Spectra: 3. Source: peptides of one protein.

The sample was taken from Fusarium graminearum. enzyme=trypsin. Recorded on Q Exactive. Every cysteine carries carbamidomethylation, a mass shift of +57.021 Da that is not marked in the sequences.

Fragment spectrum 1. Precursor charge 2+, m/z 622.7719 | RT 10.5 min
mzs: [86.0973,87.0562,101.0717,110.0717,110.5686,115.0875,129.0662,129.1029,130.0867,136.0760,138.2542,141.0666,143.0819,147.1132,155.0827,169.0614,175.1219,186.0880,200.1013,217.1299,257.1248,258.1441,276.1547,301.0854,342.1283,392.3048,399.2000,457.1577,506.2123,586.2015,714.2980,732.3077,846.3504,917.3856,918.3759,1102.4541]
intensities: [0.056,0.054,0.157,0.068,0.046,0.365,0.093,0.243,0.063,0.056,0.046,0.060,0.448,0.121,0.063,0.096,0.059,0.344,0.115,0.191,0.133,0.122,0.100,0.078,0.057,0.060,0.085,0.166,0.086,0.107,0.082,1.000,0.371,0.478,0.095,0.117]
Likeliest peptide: AAGQANPEDDEK [almost certain]
Fragment ions:
87.0562,N immonium
101.0717,Q immonium
115.0875,a2
129.0662,int. AG
129.1029,y1-H2O
130.0867,y1-NH3
143.0819,b2
147.1132,y1
186.0880,int. GQ
200.1013,b3
257.1248,int. AGQ
258.1441,y2-H2O
276.1547,y2
342.1283,int. PED
399.2000,b5
457.1577,int. PEDD
506.2123,y4
586.2015,int. PEDDE
714.2980,y6-H2O
732.3077,y6
846.3504,y7
917.3856,y8

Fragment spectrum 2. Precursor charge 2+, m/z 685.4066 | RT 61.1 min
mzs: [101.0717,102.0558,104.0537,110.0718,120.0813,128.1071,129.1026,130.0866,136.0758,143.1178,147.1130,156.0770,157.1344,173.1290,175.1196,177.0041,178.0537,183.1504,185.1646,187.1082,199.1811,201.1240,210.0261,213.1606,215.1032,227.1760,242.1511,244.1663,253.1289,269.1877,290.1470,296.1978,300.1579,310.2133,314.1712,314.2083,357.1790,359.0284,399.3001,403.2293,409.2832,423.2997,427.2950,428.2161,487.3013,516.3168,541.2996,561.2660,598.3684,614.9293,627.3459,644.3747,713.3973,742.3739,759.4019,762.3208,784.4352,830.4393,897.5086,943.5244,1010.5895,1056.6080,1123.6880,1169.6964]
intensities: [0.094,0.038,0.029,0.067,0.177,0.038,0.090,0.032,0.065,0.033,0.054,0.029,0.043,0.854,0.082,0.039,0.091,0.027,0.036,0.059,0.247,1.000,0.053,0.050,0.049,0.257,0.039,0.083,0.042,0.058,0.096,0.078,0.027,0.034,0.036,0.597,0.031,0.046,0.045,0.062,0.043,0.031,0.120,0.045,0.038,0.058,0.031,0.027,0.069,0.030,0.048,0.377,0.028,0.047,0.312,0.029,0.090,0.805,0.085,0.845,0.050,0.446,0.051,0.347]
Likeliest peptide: TVLLLADQLIS[Formyl]R [highly likely]
Fragment ions:
101.0717,Q immonium
173.1290,a2
175.1196,y1
185.1646,int. VL-CO
199.1811,int. LL-CO
201.1240,b2
213.1606,int. VL
227.1760,int. LL
242.1511,int. QL
290.1470,y2
296.1978,b3-H2O
300.1579,int. LAD
314.2083,b3
357.1790,int. DQL
399.3001,a4
403.2293,y3
409.2832,b4-H2O
427.2950,b4
428.2161,int. LADQ
516.3168,y4
627.3459,y5-NH3
644.3747,y5
742.3739,y6-NH3
759.4019,y6
830.4393,y7
943.5244,y8
1056.6080,y9
1169.6964,y10

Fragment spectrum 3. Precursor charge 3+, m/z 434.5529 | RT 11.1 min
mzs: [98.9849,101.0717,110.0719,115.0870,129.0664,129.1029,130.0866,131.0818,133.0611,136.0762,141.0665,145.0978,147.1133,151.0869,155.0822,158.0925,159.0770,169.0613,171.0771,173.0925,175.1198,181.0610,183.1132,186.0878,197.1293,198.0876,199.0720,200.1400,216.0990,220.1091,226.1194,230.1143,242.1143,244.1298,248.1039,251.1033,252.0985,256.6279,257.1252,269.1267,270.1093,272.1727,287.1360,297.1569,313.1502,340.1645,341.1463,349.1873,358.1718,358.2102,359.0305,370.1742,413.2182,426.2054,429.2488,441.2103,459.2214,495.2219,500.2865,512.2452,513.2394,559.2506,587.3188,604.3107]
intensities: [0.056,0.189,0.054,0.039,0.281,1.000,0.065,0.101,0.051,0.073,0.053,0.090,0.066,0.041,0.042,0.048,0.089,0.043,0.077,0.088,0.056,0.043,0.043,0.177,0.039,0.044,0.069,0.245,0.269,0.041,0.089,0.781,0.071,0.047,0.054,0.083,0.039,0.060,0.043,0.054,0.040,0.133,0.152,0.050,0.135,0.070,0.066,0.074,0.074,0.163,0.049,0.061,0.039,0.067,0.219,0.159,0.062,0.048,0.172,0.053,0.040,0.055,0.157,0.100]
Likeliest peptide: TNAATAGQSAAKPN [almost certain]
Fragment ions:
101.0717,Q immonium
133.0611,y1
198.0876,b2-H2O
199.0720,b2-NH3
216.0990,b2
226.1194,int. AAT-H2O
230.1143,y2
244.1298,int. AAT
257.1252,int. NAA
269.1267,b3-H2O
270.1093,b3-NH3
287.1360,b3
340.1645,b4-H2O
341.1463,b4-NH3
349.1873,y7-H2O++
358.1718,b4
358.2102,y3
413.2182,y9-H2O++
429.2488,y4
441.2103,b5-H2O
459.2214,b5
500.2865,y5
512.2452,b6-H2O
587.3188,y6

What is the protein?
non-specific serine/threonine protein kinase (FUG_LOCUS55333, A0A2H3G1G2, Gibberella zeae).

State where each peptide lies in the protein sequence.
TVLLLADQLISR (107-118), AAGQANPEDDEK (308-319), TNAATAGQSAAKPN (325-338).

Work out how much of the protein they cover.
The coverage comes to 38 of 371 residues, or 10%.